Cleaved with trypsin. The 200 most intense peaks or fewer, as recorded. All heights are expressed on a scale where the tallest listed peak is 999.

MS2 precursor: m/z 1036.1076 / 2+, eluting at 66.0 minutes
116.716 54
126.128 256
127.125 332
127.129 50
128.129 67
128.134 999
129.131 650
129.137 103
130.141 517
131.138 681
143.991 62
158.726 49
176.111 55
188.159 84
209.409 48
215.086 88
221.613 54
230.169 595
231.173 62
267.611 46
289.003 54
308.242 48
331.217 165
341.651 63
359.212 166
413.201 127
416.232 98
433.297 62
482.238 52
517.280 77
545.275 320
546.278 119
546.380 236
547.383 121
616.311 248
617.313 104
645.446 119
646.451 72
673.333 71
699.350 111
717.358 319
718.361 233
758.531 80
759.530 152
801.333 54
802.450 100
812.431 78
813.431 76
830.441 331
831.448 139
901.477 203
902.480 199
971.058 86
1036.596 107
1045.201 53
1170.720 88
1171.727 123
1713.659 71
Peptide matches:
#1 [+229.1629]-EGEATLAPSLDLVGK[+229.1629]I 0.99
Modifications: a TMT 6/10/11-plex tag on the N-terminus and a TMT 6/10/11-plex tag on K15
Precursor error: +1.4 ppm
Matched intensity: 86%
Backbone bonds with an ion: 10 of 15
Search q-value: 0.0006
Precursor neutral mass: 2070.201 Da
Matched peaks: 126.128 (reporter ion); 127.125 (reporter ion); 127.129 (reporter ion); 128.129 (reporter ion); 128.134 (reporter ion); 129.131 (reporter ion); 129.137 (reporter ion); 130.141 (reporter ion); 131.138 (reporter ion); 230.169 (tag ion); 231.173 (tag ion 13C); 331.217 (a1); 359.212 (b1); 413.201 (internal PSLD); 416.232 (b2); 517.280 (a3); 545.275 (b3); 546.278 (b3 13C); 546.380 (y3); 547.383 (y3 13C); 616.311 (b4); 617.313 (b4 13C); 645.446 (y4); 646.451 (y4 13C); 699.350 (b5-H2O); 717.358 (b5); 718.361 (b5 13C); 758.531 (y5); 802.450 (a6); 812.431 (b6-H2O); 813.431 (b6-H2O 13C); 830.441 (b6); 831.448 (b6 13C); 901.477 (b7); 902.480 (b7 13C); 1170.720 (y9); 1171.727 (y9 13C)